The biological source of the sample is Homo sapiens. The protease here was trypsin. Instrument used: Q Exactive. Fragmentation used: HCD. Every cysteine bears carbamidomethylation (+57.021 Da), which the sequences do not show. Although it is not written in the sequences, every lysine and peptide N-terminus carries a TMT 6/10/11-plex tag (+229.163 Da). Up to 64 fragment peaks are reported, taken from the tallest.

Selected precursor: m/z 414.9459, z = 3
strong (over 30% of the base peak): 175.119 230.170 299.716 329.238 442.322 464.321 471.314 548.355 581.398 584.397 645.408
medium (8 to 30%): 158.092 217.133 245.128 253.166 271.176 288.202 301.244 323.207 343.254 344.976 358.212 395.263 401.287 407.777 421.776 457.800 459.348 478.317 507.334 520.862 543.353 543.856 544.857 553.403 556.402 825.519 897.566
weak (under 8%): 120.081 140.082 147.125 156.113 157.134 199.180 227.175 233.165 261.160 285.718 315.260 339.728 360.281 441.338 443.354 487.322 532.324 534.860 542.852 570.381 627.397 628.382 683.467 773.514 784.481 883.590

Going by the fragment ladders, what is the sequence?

Converting the precursor at m/z 414.9459 (3+) to neutral mass gives 1241.816 Da.

The y-ion series, read from the C-terminus, with a start of 19.018 (water plus a proton):
y1 175.119: +156.101 = R
y2 288.202: +113.083 = L/I
y3 401.287: +113.085 = L/I
y4 548.355: +147.068 = F
y5 645.408: +97.053 = P
Last y ion to whole peptide (MH+): 597.42 = a gap that this step does not resolve

Reading from the N-terminal end, the b series starts at a proton (1.007):
b1 329.238: +328.231 = V with the terminal +229.16
b2 442.322: +113.084 = L/I

Given the precursor mass, the b ion at 442.322 and the y ion at 645.408 break bonds that are 156.10 apart: R

The spectrum is assigned to VLRPFLLR, calculated mass 1241.818 Da. The steps do not tell L from I, so the letters chosen there are not shown by the ladders.

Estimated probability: 0.99
Labelled peaks:
120.081,imm. F
158.092,y1-NH3
175.119,y1
199.180,internal LL-CO
217.133,internal PF-CO
227.175,internal LL
230.170,whole tag
233.165,internal FL-CO
245.128,internal PF
261.160,internal FL
271.176,y2-NH3
288.202,y2
299.716,b3++
301.244,a1
323.207,y5++
329.238,b1
339.728,b4-NH3++
358.212,internal PFL
401.287,y3
421.776,b5++
442.322,b2
457.800,y7++
478.317,b6++
534.860,b7++
548.355,y4
581.398,b3-NH3
628.382,y5-NH3
645.408,y5
784.481,y6-NH3
825.519,b5-NH3
897.566,y7-NH3